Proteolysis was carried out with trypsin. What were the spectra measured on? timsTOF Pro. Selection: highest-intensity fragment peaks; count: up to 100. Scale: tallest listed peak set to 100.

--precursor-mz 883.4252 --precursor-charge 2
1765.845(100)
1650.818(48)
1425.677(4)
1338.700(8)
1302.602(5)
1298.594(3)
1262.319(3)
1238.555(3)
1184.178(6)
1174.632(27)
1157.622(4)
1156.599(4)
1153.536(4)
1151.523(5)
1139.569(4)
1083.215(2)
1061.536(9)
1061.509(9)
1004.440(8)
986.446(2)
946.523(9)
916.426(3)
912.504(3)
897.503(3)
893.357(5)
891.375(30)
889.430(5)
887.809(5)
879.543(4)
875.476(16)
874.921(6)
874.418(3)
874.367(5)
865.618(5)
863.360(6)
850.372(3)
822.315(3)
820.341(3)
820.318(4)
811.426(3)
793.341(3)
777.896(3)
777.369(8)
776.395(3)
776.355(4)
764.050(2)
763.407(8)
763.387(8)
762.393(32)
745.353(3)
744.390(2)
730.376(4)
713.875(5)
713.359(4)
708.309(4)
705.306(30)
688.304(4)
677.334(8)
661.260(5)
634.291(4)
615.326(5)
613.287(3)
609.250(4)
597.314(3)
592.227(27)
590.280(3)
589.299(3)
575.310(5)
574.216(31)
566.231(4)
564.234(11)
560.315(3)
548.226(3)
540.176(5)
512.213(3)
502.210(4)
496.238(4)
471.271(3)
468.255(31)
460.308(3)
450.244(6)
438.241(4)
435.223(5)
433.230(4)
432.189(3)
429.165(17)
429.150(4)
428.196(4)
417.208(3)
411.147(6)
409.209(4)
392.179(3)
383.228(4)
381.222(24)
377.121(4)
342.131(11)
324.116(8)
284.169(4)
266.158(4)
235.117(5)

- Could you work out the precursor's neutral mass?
  1764.836 Da, where the mass equals 2 times (m/z − 1.00728).

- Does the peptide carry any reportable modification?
  No.

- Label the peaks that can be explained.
  284.17	y2 +HK
381.22	y3 +P
468.26	y4 +S
615.33	y5 +F
762.39	y6 +F
875.48	y7 +I
438.24	y7^2+
946.52	y8 +A
1061.54	y9 +D
1174.63	y10 +L
1650.82	y14
342.13	b3 +DPE
429.17	b4 +S
592.23	b5 +Y
705.31	b6 +L
820.34	b7 +D
891.38	b8 +A
1004.44	b9 +I
1151.52	b10 +F
1298.59	b11 +F
450.24	y4-H2O
597.31	y5-H2O
744.39	y6-H2O
745.35	y6-NH3
1156.60	y10-H2O
1157.62	y10-NH3
324.12	b3-H2O
411.15	b4-H2O
574.22	b5-H2O
986.45	b9-H2O
564.23	a5
874.42	precursor-H2O^2+
874.92	precursor-NH3^2+
1765.85	precursor
235.12	int PH
392.18	int YLD
590.28	int PESYL

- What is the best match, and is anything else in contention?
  {"DPESYLDAIFFSPHK": "confident"}

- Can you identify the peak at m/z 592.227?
  The ion b5 gives the peak at m/z 592.227; it corresponds to the first 5 residues (DPESY), charge 1+.